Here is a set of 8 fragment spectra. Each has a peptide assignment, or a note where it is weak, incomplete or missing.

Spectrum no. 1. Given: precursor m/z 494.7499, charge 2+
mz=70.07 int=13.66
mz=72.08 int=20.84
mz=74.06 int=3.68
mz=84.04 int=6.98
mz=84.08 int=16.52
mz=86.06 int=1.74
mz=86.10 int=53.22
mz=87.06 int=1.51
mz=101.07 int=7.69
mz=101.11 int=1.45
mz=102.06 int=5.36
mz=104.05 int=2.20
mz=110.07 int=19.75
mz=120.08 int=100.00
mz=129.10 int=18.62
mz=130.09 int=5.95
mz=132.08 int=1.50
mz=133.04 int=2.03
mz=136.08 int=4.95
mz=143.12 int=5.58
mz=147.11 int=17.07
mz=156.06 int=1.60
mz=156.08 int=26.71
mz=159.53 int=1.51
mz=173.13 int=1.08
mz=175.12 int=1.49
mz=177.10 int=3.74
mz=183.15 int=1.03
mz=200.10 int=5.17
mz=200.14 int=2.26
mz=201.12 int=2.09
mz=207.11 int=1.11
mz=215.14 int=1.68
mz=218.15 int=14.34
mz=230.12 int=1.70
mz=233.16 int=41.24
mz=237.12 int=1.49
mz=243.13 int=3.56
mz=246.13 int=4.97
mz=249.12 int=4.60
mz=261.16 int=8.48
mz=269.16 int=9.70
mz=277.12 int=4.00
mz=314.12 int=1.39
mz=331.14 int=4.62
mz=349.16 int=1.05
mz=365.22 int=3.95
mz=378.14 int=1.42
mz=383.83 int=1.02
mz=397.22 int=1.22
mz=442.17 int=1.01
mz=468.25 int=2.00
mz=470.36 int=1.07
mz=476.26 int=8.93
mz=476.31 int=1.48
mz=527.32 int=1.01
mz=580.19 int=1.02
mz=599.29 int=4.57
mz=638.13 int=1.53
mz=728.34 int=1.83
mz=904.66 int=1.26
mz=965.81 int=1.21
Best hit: FLEMAQLH
Certainty: 85%
Other candidates: none
Modifications: none; Error: +0.5 ppm; Source protein: Beta-Ala-His dipeptidase (CNDP1, Q96KN2); Location: 500-507; Observed mass: 987.485 Da; Order not shown by the fragments: F1-L2
Matched peaks: immonium E-H2O 84.04, immonium L/I 86.10, immonium Q 101.07, immonium E 102.06, immonium M 104.05, immonium H 110.07, immonium F 120.08, y1 156.08, int. AQ 200.10, int. LE-CO 215.14, a2 233.16, int. LE 243.13, b2 261.16, y2 269.16, int. MAQ 331.14, y3 397.22, y4 468.25, y5 599.29, y6 728.34

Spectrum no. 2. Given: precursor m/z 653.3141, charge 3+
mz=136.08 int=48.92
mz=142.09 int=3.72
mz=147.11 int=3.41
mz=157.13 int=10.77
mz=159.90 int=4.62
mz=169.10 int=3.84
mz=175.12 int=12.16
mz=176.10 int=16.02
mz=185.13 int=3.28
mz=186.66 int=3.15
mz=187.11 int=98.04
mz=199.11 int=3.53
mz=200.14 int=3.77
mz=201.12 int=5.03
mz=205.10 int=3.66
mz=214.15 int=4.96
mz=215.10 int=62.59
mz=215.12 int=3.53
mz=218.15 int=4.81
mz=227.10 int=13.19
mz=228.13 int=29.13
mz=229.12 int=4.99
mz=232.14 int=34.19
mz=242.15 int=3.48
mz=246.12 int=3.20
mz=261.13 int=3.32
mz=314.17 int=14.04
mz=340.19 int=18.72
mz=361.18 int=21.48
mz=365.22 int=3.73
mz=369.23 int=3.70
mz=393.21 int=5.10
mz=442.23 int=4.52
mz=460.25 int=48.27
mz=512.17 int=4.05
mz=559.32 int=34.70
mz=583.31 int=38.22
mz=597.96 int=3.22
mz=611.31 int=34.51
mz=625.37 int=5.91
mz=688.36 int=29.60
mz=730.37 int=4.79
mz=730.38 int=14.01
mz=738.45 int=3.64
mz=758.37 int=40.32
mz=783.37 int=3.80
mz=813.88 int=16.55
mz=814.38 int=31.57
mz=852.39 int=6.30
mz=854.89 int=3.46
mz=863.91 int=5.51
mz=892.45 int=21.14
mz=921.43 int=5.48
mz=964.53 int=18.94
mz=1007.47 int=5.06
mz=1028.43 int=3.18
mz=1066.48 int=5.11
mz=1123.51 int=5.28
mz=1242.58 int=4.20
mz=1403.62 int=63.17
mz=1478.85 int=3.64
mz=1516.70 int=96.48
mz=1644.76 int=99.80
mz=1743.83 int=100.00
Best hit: DVVQITC(+57.02)LDGFEVVEGR and a sodium ion in place of a proton (+21.982 Da), position not fixed by the fragments
Certainty: 90%
Other candidates: none
Source protein: Complement C1s subcomponent (C1S, P09871); Location: 315-331; Observed mass: 1956.920 Da
Matched peaks: y1 175.12, a2 187.11, int. VQ-CO 200.14, int. EV-CO 201.12, int. GF 205.10, int. QI-CO 214.15, b2 215.10, int. VQ 228.13, int. EV 229.12, y2 232.14, int. QI 242.15, b3 314.17, y3 361.18, b4 442.23, y4 460.25, y5 559.32, y6 688.36, y14-H2O^2 813.88, y14-NH3^2 814.38, y15-NH3^2 863.91, y8 892.45, b9 1066.48, b10 1123.51, y12 1403.62, y13 1516.70, y14 1644.76, y15 1743.83

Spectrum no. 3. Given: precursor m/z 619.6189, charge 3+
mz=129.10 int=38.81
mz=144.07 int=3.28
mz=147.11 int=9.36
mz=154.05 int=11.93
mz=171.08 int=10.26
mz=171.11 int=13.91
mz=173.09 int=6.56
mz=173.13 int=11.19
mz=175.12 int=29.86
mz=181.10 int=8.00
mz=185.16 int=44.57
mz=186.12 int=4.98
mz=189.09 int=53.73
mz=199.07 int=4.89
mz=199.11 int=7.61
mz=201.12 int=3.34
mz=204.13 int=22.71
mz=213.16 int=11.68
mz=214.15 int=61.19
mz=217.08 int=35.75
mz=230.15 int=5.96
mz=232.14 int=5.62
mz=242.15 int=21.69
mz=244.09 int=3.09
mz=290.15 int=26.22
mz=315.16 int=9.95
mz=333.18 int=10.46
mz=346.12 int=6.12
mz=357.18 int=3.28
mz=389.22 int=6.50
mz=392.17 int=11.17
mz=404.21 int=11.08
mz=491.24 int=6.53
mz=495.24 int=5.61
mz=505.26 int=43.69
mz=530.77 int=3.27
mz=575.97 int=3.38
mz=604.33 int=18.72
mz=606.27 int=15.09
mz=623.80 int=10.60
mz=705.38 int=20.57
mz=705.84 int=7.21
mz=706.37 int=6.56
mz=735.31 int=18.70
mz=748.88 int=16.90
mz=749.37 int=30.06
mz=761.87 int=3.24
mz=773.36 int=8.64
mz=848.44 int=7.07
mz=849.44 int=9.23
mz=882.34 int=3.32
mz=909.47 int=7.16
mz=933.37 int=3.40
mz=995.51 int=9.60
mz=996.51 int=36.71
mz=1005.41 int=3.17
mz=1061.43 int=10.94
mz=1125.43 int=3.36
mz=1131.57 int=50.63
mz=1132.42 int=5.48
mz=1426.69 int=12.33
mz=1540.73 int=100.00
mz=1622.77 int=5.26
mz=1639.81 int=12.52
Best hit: SEETKEN(+0.98)EGFTVTAEGK
Certainty: 95%
Other candidates: none
Modifications: deamidation on N7; Error: +1.4 ppm; Source protein: Complement C3 (C3, P01024); Location: 1321-1337; Observed mass: 1855.835 Da; Order not shown by the fragments: S1-E2, K5-E8
Matched peaks: y1-H2O 129.10, y1 147.11, y2-H2O 186.12, a2 189.09, b2-H2O 199.07, y2 204.13, b2 217.08, y3-H2O 315.16, y3 333.18, b3 346.12, y4 404.21, y5 505.26, y6 604.33, y7 705.38, y13^2 705.84, y9 909.47, b9 1005.41, y15-H2O 1622.77

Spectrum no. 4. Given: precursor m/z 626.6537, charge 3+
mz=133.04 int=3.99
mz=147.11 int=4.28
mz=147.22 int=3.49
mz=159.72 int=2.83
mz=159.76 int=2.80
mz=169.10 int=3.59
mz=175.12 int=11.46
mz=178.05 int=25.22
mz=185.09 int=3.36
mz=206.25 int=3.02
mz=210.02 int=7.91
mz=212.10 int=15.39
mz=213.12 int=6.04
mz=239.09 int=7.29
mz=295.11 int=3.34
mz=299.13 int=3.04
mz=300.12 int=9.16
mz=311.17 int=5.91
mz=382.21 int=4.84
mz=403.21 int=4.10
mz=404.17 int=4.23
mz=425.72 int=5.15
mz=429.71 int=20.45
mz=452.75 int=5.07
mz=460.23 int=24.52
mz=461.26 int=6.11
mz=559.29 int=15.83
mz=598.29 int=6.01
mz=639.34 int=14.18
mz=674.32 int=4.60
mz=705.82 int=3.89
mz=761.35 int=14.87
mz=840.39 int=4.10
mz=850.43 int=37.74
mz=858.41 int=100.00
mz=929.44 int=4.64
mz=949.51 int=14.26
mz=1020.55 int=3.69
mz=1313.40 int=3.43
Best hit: IKTD(-18.01)GAAPNVAPSDVGGGGGR
Certainty: 60%
Other candidates: IKT(-18.01)DGAAPNVAPSDVGGGGGR (30%)
The fragments leave the site open.
Source protein: Contactin-1 (CNTN1, Q12860); Location: 699-719; Observed mass: 1876.939 Da
Matched peaks (best match): int. AP 169.10, y1 175.12, int. PS 185.09, int. PN 212.10, int. PSD 300.12, b7-H2O^2 311.17, int. APNV 382.21, y5 403.21, b9^2 425.72, y10^2 429.71, y6 460.23, y7 559.29, b7 639.34, y8 674.32, y9 761.35, y10-H2O 840.39, b9 850.43, y10 858.41, y11 929.44, b10 949.51, b11 1020.55

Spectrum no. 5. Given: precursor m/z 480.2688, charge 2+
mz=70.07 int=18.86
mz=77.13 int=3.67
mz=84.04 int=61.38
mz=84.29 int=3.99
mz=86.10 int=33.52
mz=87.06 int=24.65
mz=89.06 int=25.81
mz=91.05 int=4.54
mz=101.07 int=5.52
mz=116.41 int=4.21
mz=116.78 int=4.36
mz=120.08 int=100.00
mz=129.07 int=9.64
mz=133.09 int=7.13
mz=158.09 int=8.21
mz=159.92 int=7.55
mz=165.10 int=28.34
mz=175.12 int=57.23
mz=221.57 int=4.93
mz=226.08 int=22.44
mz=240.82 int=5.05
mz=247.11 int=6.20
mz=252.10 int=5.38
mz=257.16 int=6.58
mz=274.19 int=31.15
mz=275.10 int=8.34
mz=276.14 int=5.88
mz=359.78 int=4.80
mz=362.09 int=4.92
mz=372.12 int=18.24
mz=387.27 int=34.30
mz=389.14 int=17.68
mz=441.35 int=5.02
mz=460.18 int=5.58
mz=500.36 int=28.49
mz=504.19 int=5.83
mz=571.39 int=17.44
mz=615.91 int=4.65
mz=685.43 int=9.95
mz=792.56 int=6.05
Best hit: MEGAALLRV
Certainty: 95%
Other candidates: none
Modifications: none; Error: -4.1 ppm; Source protein: Apolipoprotein L1 (APOL1, O14791); Location: 1-9; Observed mass: 958.523 Da; Order not shown by the fragments: M1-A4, R8-V9
Matched peaks: immonium E-H2O 84.04, immonium L/I 86.10, y2-NH3 257.16, y2 274.19, y3 387.27, b4 389.14, b5 460.18, y4 500.36, y5 571.39

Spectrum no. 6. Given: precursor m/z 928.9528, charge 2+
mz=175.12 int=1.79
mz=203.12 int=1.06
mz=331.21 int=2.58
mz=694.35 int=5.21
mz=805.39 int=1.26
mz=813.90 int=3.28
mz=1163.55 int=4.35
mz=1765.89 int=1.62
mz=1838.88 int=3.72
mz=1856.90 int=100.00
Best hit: VMPIC(+57.02)LPSKDYAEVGR with a sodium ion in place of a proton (+21.982 Da); the site is not settled
Certainty: 40%
Other candidates: none
Observed mass: 1855.891 Da
Matched peaks: y1 175.12, a2 203.12, y3 331.21, y6 694.35, y14^2 813.90, b10 1163.55, precursor 1856.90

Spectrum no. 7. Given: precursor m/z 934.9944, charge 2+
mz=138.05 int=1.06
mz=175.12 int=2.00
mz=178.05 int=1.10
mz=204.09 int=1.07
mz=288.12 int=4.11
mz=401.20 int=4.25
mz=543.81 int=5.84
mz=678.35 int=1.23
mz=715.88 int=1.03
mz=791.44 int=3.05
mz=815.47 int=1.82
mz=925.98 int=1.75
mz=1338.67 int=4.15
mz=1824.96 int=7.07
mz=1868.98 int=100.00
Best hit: (+57.02)-TELLPGDRDNLAIQTR
Certainty: 30%
Other candidates: TE(+57.02)LLPGDRDNLAIQTR (10%)
The fragments leave the site open.
Observed mass: 1867.974 Da
Matched peaks (best match): y1 175.12, b2 288.12, b3 401.20, y9^2 543.81, y12^2 678.35, y14^2 791.44, y7 815.47, precursor-H2O^2 925.98, y12-NH3 1338.67, precursor 1868.98

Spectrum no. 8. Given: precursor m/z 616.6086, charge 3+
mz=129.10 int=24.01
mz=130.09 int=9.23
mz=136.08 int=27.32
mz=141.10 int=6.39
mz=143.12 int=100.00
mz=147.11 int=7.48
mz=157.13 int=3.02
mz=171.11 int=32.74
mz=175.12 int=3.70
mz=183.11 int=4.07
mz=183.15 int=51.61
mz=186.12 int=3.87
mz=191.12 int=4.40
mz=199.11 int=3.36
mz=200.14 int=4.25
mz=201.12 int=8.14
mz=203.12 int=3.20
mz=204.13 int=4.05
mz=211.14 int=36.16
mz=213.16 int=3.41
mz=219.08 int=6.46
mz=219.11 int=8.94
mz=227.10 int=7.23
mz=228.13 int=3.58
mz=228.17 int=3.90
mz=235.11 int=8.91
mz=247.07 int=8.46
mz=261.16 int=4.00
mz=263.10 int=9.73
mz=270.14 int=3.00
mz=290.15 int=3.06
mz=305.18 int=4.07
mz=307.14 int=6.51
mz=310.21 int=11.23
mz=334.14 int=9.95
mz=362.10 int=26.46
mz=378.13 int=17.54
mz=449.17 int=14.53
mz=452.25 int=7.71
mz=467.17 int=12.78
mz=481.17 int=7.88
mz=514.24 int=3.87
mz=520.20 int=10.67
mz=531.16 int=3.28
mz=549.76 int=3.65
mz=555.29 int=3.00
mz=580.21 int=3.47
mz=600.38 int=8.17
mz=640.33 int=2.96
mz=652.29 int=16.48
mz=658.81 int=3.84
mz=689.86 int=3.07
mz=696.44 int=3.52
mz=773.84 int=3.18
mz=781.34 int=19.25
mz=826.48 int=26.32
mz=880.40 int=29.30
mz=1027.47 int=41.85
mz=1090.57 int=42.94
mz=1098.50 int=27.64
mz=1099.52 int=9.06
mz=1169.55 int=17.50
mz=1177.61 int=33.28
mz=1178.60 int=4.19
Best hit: AVMDDFAAFVEK(+57.02)C(+57.02)C(+57.02)K
Certainty: 90%
Other candidates: none
Modifications: carbamidomethylation on K12, carbamidomethylation on C13 and carbamidomethylation on C14; Error: -0.7 ppm; Source protein: Albumin (ALB, P02768); Location: 570-584; Observed mass: 1846.804 Da; Order not shown by the fragments: A1-V2
Matched peaks: y1-H2O 129.10, y1-NH3 130.09, a2 143.12, y1 147.11, b2 171.11, int. FAA 290.15, y2 307.14, int. DFA 334.14, int. MDD 362.10, int. DDF 378.13, y3-H2O 449.17, y3 467.17, y7^2 514.24, y8^2 549.76, y4 652.29, y10^2 658.81, y12^2 773.84, y5 781.34, y6 880.40, y7 1027.47, y8 1098.50, y9 1169.55

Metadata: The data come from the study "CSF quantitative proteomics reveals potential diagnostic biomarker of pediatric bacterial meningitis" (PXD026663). The sample originates from Homo sapiens. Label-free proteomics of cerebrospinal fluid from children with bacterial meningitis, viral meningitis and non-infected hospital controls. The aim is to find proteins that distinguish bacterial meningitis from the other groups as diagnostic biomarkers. CSF 50 ul, RapigestSF denaturation, DTT reduction, IAM alkylation, overnight trypsin digestion, desalting; nanoLC (EASY-nLC 1000) Q Exactive Plus, 120 min gradient, DDA HCD. The proteins had been digested by trypsin. Charge deconvolution was applied to those fragments whose charge was readable.